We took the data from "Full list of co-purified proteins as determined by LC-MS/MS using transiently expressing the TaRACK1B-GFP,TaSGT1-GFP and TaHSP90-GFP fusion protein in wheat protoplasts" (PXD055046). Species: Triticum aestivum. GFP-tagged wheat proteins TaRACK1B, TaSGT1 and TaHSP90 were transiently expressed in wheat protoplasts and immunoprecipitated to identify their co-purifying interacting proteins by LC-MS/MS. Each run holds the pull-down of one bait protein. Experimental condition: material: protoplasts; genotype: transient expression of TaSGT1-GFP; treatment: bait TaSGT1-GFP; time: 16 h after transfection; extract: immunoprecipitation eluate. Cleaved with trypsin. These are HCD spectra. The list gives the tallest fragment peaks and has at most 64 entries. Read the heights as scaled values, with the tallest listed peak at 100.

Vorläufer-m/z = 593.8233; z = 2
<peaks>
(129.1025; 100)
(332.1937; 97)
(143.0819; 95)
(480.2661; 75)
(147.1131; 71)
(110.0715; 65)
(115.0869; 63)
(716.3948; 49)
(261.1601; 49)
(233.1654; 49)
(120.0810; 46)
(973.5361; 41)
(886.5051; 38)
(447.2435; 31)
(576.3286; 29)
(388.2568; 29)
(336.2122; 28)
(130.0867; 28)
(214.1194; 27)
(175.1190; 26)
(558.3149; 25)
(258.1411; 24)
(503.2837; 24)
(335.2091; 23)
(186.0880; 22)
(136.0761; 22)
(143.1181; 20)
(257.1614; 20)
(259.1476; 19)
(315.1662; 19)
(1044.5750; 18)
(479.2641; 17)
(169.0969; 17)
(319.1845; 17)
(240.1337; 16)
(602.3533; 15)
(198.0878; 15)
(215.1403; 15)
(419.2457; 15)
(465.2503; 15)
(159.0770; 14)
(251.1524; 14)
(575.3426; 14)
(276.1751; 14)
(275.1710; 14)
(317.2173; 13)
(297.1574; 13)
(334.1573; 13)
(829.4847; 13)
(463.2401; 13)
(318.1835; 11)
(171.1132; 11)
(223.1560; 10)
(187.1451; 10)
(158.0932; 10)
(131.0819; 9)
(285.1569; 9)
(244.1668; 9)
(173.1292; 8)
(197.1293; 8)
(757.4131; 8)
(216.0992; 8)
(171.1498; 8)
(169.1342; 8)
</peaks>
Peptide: AAASGLNVDAGLK 99%
Modified residues: none
Theoretical neutral mass: 1185.6354 Da
Precursor mass error: -2.8 ppm
Explained intensity: 41%
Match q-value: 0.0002
Organism: Triticum aestivum
Precursor neutral mass: 1185.632 Da
Residues the ladder does not order: G11-L12
Peak annotations: y1 = 147.1131; y3 = 317.2173; y4 = 388.2568; y5 = 503.2837; y6 = 602.3533; y7 = 716.3948; y8 = 829.4847; y9 = 886.5051; y10 = 973.5361; y11 = 1044.5750; y12²⁺ = 558.3149; b2 = 143.0819; b3 = 214.1194; y1-H2O = 129.1025; y1-NH3 = 130.0867; a2 = 115.0869; internal ASG-H2O = 198.0878; internal ASG = 216.0992; internal GLN = 285.1569